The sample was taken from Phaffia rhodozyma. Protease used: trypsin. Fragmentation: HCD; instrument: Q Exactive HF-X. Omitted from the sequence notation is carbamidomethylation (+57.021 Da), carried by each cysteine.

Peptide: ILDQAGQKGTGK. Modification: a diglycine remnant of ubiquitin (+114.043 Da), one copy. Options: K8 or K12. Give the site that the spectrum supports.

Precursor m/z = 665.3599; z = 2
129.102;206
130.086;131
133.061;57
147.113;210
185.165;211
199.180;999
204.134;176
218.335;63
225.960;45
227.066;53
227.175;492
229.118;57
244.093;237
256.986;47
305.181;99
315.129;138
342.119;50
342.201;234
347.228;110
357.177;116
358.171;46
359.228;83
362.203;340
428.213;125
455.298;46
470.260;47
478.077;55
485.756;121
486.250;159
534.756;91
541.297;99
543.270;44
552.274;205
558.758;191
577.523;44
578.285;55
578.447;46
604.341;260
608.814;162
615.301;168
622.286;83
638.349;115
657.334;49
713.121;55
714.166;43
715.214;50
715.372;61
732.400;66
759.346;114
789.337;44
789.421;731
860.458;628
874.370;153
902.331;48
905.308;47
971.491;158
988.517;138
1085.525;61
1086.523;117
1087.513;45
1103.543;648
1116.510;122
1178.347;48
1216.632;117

The modification must be on K8, not on K12, to fit y1 at 147.113, y2 at 204.134 and y4 at 362.203. With the modification at K8, the peptide reads ILDQAGQK[GG]GTGK.

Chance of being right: 99%
Marked peaks: y1-H2O (129.102) | y1-NH3 (130.086) | y1 (147.113) | a2 (199.180) | y2 (204.134) | b2 (227.175) | int. LD (229.118) | int. DQ (244.093) | y3 (305.181) | int. DQA (315.129) | b3 (342.201) | int. LDQ (357.177) | y4 (362.203) | int. LDQA (428.213) | b4 (470.260) | y9-H2O++ (485.756) | y9-NH3++ (486.250) | b5 (541.297) | y10-H2O++ (543.270) | y10++ (552.274) | y5 (604.341) | y11++ (608.814) | y6-NH3 (715.372) | y6 (732.400) | y7 (789.421) | y8 (860.458) | y9-NH3 (971.491) | y9 (988.517) | y10-H2O (1085.525) | y10-NH3 (1086.523) | y10 (1103.543) | y11 (1216.632)